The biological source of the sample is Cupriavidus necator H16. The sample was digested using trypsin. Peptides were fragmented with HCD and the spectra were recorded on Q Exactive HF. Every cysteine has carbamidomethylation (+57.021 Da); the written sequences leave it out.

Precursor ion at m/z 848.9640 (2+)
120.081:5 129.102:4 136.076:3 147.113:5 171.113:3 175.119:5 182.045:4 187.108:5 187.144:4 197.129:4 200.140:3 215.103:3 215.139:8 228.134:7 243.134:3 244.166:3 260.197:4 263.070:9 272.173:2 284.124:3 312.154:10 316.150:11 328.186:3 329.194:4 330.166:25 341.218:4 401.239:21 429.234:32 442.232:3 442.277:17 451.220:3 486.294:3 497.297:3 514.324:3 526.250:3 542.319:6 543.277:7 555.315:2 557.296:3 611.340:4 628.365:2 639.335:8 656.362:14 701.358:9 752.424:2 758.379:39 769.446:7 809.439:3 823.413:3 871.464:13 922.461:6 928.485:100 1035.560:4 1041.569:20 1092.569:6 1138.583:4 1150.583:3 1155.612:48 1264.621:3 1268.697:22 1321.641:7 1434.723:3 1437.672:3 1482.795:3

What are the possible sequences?
ITDVINIGIGGSDLGPR
Est. probability: 0.99
Also possible: none in contention

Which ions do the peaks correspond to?
171.113 (IG internal); 175.119 (y1); 187.108 (DV-CO internal); 187.144 (a2); 197.129 (b2-H2O); 200.140 (IN-CO internal); 215.103 (DV internal); 215.139 (b2); 228.134 (IN internal); 272.173 (y2); 312.154 (b3-H2O); 316.150 (TDV internal); 328.186 (DVI internal); 329.194 (y3); 330.166 (b3); 341.218 (INI internal); 401.239 (a4); 429.234 (b4); 442.232 (DVIN internal); 442.277 (y4); 514.324 (a5); 542.319 (b5); 628.365 (a6); 639.335 (b6-NH3); 656.362 (b6); 701.358 (y7); 752.424 (b7-NH3); 758.379 (y8); 769.446 (b7); 809.439 (b8-NH3); 871.464 (y9); 928.485 (y10); 1041.569 (y11); 1138.583 (y12-NH3); 1155.612 (y12); 1268.697 (y13); 1482.795 (y15)

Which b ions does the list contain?
b2, b3, b4, b5, b6 and b7.